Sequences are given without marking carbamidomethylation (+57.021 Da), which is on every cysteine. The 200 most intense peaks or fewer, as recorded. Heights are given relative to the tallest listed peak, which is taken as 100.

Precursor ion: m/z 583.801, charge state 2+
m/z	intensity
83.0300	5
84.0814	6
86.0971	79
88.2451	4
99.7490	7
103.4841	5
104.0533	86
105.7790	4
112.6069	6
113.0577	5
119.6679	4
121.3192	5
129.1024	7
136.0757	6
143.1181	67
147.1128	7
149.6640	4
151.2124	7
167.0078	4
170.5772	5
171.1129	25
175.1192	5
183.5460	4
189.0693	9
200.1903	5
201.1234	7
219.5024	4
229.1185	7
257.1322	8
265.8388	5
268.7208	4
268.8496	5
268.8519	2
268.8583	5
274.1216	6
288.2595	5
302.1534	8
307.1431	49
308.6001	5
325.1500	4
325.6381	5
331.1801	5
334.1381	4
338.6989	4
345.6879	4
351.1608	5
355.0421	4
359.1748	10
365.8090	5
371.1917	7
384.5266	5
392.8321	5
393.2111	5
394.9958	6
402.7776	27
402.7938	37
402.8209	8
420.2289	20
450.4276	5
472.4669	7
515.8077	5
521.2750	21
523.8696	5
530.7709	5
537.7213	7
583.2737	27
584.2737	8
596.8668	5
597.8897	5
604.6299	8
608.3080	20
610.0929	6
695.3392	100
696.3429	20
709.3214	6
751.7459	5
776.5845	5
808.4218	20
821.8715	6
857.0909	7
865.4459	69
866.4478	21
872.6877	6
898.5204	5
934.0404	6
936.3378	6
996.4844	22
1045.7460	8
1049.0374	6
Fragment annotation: {"84.08": "Imm-K-NH3", "86.10": "Imm-L/I", "104.05": "Imm-M", "129.10": "y1-H2O", "143.12": "a2", "147.11": "y1", "171.11": "b2", "189.07": "internal-MG", "201.12": "internal-IS", "274.12": "internal-LC", "302.15": "b3", "307.14": "y2", "331.18": "a4", "359.17": "b4", "420.23": "y3", "521.28": "y4", "608.31": "y5", "695.34": "y6", "696.34": "y6 isotope", "808.42": "y7", "865.45": "y8", "866.45": "y8 isotope", "996.48": "y9"}
Leading candidate: GLMGISSTLCK
Match confidence: confident
Protein's organism: Homo sapiens
Measured neutral mass: 1165.587 Da

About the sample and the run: The sample was taken from Homo sapiens. The sample: strain: U2OS expressing HA-RelA; material: HA-RelA immunoprecipitate from cell lysate; genotype: stable HA-RelA expression; extract: TiO2 phosphopeptide enrichment; medium: DMEM with 10% fetal bovine serum. Proteins were subjected to digestion with trypsin. Instrument: Q Exactive HF (fragmentation by CID).